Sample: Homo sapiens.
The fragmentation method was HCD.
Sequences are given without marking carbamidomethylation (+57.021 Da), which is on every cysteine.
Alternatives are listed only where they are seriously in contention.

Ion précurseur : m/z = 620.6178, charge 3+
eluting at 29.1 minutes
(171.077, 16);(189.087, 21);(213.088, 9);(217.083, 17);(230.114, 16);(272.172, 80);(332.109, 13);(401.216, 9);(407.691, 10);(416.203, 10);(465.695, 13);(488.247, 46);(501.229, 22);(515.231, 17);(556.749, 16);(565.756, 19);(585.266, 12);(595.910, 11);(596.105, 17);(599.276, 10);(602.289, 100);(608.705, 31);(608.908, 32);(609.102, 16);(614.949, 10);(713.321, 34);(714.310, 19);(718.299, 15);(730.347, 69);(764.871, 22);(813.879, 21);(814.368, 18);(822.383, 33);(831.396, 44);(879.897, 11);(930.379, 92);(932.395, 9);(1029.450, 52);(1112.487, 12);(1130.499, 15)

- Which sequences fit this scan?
  TDDERTPDVTQNSEPR
P(correct): 99%

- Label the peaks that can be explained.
  m/z 272.17: y2
m/z 401.22: y3
m/z 488.25: y4
m/z 602.29: y5
m/z 730.35: y6
m/z 831.40: y7
m/z 416.20: y7(2+)
m/z 764.87: y13(2+)
m/z 822.38: y14(2+)
m/z 879.90: y15(2+)
m/z 217.08: b2
m/z 332.11: b3
m/z 718.30: b6
m/z 930.38: b8
m/z 465.70: b8(2+)
m/z 1029.45: b9
m/z 515.23: b9(2+)
m/z 1130.50: b10
m/z 565.76: b10(2+)
m/z 585.27: y5-NH3
m/z 713.32: y6-NH3
m/z 814.37: y7-NH3
m/z 407.69: y7-NH3(2+)
m/z 813.88: y14-NH3(2+)
m/z 1112.49: b10-H2O
m/z 556.75: b10-H2O(2+)
m/z 189.09: a2
m/z 614.95: parent-NH3(3+)
m/z 213.09: internal-PD
m/z 230.11: internal-TQ

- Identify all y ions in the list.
  y2, y3, y4, y5, y6, y7, y13, y14 and y15.

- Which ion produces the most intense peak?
  The peak at m/z 602.289 is assigned to y5, which represents the last 5 residues (NSEPR), charge 1+.

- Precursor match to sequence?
  Compared with the calculated m/z (620.6170), the error amounts to +1.2 ppm.

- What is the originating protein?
  Homer protein homolog 1 (HOMER1, Q86YM7), residues 148 to 163.